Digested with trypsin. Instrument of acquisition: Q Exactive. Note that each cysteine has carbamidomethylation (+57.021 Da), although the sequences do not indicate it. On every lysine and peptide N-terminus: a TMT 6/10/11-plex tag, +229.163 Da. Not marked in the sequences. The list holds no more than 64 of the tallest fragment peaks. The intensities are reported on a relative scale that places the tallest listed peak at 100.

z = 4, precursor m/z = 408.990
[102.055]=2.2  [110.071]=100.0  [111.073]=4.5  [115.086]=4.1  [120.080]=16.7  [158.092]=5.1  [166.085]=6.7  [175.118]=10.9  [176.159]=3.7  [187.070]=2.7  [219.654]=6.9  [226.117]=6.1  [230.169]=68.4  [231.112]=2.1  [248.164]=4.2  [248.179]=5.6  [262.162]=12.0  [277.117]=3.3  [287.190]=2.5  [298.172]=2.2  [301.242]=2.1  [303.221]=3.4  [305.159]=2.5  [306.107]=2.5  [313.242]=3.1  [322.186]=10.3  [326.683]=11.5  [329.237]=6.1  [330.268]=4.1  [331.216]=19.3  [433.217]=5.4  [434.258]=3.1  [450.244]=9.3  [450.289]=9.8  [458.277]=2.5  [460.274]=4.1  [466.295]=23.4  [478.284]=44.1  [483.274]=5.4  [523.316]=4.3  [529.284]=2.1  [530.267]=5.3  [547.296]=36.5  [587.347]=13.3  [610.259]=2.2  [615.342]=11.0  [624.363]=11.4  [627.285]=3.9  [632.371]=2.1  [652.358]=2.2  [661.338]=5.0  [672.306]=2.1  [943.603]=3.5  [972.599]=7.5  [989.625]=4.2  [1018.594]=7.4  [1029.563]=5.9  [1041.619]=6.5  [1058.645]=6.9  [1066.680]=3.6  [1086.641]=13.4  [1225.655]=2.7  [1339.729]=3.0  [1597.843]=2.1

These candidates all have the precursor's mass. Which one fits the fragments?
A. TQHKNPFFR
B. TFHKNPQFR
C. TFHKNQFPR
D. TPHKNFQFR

B, sequence TFHKNPQFR.

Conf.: 0.99
Fragment matches: 175.118 -> y1 +R; 322.186 -> y2 +F; 450.244 -> y3 +Q; 547.296 -> y4 +P; 661.338 -> y5 +N; 1018.594 -> y6 +K; 331.216 -> b1 +T; 478.284 -> b2 +F; 615.342 -> b3 +H; 972.599 -> b4 +K; 1086.641 -> b5 +N; 158.092 -> y1-NH3; 305.159 -> y2-NH3; 433.217 -> y3-NH3; 529.284 -> y4-H2O; 530.267 -> y4-NH3; 460.274 -> b2-H2O; 303.221 -> a1; 450.289 -> a2; 587.347 -> a3; 1058.645 -> a5; 226.117 -> internal PQ; 110.071 -> imm(H); 120.080 -> imm(F); 230.169 -> tag ion; 111.073 -> imm(H) iso1